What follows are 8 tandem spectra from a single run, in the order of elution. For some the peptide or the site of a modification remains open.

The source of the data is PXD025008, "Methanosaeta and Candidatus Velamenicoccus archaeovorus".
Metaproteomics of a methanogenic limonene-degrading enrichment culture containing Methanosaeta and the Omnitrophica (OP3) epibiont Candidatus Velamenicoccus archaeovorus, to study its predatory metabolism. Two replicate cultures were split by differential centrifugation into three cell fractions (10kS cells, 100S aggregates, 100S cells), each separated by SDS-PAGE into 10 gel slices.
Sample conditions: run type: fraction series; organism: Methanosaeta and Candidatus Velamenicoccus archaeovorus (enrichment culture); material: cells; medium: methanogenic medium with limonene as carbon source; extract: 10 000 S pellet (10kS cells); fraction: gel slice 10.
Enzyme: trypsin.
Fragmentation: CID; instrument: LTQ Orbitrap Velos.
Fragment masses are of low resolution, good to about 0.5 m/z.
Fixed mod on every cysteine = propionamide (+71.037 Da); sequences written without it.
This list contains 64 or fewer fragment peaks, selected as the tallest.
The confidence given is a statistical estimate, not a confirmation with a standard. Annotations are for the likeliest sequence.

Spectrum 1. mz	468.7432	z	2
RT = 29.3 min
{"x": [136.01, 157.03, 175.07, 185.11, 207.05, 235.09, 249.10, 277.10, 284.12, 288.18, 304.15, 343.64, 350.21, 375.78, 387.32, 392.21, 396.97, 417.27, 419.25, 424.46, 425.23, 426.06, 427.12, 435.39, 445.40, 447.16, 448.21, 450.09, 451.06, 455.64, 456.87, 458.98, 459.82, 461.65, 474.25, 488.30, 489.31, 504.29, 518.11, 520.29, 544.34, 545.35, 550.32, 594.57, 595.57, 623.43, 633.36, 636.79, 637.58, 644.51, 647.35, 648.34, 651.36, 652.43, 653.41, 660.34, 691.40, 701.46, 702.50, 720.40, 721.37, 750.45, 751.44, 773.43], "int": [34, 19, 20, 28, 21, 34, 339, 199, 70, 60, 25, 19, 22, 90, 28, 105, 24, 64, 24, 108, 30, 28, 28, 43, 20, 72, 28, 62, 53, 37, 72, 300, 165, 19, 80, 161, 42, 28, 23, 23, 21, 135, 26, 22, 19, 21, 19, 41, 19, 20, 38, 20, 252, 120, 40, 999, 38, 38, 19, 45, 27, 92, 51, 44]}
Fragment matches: 175.07 is y(1), 304.15 is y(2), 417.27 is y(3), 474.25 is y(4), 545.35 is y(5), 660.34 is y(6), 773.43 is y(7), 277.10 is b(2), 392.21 is b(3), 520.29 is b(5), 633.36 is b(6), 249.10 is a(2)
Putative IDs:
1) YLDAGIER, 0.99
Calculated monoisotopic mass: 935.4712 Da
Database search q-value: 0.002

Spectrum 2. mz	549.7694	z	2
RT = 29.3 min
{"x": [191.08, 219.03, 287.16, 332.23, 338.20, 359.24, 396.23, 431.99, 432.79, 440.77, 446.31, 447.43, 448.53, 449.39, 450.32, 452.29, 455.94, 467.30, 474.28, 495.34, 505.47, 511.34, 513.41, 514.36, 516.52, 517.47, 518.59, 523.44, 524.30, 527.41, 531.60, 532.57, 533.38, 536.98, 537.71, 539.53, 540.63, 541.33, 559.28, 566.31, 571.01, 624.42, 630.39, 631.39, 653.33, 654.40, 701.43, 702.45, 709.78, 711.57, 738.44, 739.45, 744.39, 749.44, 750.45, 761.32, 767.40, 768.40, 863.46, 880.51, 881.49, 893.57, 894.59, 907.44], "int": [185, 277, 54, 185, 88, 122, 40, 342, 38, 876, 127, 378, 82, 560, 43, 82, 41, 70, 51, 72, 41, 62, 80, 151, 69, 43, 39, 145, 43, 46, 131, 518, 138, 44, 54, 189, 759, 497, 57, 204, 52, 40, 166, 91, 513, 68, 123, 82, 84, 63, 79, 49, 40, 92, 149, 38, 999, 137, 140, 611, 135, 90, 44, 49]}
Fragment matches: 338.20 is y(2), 452.29 is y(3), 566.31 is y(4), 653.33 is y(5), 767.40 is y(6), 880.51 is y(7), 440.77 is y(7) 2+, 514.36 is y(8) 2+, 219.03 is b(2), 332.23 is b(3), 446.31 is b(4), 761.32 is b(7), 863.46 is y(7)-NH3, 630.39 is b(6)-NH3, 744.39 is b(7)-NH3, 907.44 is b(8)-NH3, 191.08 is a(2), 540.63 is p-H2O 2+, 631.39 is b(6)-NH3 iso1, 654.40 is y(5) iso1, 768.40 is y(6) iso1, 881.49 is y(7) iso1
Putative IDs:
1) AFLNSNNYR, 0.99
Calculated monoisotopic mass: 1097.5254 Da
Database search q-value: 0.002

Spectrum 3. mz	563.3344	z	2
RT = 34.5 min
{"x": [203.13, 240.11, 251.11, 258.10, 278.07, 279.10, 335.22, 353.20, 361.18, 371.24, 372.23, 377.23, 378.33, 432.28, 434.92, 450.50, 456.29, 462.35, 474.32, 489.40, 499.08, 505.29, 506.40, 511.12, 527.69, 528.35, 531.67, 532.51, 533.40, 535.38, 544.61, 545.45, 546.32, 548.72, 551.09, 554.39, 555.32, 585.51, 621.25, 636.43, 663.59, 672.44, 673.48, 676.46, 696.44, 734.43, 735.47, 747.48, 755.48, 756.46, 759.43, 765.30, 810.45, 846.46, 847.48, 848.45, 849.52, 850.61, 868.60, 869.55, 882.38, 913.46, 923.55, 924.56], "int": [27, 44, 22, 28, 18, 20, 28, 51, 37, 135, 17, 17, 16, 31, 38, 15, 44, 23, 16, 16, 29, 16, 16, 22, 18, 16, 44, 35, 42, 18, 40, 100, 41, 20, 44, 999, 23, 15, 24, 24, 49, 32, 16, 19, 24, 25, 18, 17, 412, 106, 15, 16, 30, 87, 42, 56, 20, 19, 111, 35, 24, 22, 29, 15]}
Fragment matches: 361.18 is y(3), 432.28 is y(4), 545.45 is y(5), 755.48 is y(7), 868.60 is y(8), 434.92 is y(8) 2+, 258.10 is b(2), 371.24 is b(3), 240.11 is b(2)-H2O, 353.20 is b(3)-H2O, 923.55 is a(9), 554.39 is p-H2O 2+, 372.23 is b(3) iso1, 546.32 is y(5) iso1, 756.46 is y(7) iso1, 869.55 is y(8) iso1
Putative IDs:
1) EKLPLLAGER, 0.85
2) anything else, 0.15
Calculated monoisotopic mass: 1124.6554 Da
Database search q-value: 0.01

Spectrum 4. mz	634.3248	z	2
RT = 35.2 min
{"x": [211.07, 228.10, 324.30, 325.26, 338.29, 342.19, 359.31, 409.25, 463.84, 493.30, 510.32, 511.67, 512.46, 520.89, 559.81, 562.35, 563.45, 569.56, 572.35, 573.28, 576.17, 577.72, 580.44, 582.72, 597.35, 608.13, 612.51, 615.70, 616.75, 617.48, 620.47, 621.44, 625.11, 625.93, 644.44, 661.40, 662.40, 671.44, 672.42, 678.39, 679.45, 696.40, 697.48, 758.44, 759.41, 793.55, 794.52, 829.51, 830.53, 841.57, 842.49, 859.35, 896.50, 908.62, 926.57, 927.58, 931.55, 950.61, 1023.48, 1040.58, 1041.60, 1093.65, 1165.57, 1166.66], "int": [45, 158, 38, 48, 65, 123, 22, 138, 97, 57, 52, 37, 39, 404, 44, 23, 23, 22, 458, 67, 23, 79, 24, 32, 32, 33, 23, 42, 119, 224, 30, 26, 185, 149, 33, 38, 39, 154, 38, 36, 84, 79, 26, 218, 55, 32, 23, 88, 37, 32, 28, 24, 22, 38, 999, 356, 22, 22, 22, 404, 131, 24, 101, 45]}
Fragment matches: nothing assigned
Putative IDs: not identified

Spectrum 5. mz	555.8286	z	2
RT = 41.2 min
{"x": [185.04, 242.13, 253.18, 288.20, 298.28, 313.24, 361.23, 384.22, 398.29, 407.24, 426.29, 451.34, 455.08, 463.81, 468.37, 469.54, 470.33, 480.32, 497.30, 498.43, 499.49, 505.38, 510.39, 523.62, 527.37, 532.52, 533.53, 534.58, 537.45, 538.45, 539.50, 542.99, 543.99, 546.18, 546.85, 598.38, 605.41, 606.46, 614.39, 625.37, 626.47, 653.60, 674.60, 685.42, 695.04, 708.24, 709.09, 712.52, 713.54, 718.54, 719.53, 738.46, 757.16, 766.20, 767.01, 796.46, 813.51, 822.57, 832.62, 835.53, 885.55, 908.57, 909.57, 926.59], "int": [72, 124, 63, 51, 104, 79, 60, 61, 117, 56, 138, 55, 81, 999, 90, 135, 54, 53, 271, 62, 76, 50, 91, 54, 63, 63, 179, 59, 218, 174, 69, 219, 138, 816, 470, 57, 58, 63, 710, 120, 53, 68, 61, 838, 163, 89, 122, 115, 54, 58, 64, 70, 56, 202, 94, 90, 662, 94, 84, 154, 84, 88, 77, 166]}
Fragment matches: 614.39 is y(6), 685.42 is y(7), 813.51 is y(8), 407.24 is y(8) 2+, 926.59 is y(9), 463.81 is y(9) 2+, 185.04 is b(2), 298.28 is b(3), 426.29 is b(4), 497.30 is b(5), 822.57 is b(8), 384.22 is y(4)-H2O, 796.46 is y(8)-NH3, 908.57 is y(9)-H2O, 480.32 is b(5)-NH3, 398.29 is a(4), 546.85 is p-H2O 2+, 498.43 is b(5) iso1
Putative IDs:
1) LAIQAPDIAAK, 0.98
Calculated monoisotopic mass: 1109.6445 Da
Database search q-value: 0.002

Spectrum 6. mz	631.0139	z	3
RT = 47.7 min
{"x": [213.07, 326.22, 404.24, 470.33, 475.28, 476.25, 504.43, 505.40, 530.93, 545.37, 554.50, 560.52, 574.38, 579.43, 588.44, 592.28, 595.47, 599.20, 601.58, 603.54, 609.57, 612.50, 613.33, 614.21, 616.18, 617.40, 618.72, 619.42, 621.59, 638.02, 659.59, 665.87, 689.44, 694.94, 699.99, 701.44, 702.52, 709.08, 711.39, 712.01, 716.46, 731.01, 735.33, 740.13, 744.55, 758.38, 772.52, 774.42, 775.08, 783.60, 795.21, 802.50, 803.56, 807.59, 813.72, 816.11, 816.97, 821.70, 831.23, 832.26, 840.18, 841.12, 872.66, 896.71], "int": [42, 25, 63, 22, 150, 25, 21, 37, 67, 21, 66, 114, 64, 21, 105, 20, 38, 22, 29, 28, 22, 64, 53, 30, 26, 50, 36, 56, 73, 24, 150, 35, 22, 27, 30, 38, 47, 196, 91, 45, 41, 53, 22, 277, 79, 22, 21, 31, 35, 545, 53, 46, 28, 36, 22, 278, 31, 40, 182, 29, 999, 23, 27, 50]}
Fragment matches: nothing assigned
Putative IDs: unassigned

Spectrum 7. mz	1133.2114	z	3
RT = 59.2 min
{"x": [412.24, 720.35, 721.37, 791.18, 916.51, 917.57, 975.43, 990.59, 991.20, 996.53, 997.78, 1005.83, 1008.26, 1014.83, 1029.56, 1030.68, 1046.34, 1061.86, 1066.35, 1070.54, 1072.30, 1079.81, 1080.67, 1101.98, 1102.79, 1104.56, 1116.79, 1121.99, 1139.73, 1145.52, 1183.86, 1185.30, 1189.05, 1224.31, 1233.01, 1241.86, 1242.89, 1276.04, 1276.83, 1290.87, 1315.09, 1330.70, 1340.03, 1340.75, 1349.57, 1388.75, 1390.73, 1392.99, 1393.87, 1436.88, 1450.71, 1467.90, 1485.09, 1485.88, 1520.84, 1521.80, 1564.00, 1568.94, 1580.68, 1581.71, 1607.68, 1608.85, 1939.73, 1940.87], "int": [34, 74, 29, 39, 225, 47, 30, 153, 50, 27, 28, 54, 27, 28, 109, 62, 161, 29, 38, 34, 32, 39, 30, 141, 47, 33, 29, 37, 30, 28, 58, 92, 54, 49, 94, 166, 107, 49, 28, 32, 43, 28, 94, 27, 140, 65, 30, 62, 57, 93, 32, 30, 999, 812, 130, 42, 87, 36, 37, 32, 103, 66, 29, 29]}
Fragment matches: nothing assigned
Putative IDs: none found

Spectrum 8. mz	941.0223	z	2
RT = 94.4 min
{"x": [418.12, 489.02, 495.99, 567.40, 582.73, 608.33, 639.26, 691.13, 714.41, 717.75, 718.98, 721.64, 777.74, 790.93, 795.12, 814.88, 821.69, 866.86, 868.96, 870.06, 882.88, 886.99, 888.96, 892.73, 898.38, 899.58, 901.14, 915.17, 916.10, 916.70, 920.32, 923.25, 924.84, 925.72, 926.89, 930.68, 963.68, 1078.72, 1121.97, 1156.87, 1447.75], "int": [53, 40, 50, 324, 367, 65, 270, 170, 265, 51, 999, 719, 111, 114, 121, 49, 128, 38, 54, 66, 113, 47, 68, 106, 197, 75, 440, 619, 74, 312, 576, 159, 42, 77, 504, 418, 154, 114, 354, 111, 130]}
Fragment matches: nothing assigned
Putative IDs: unknown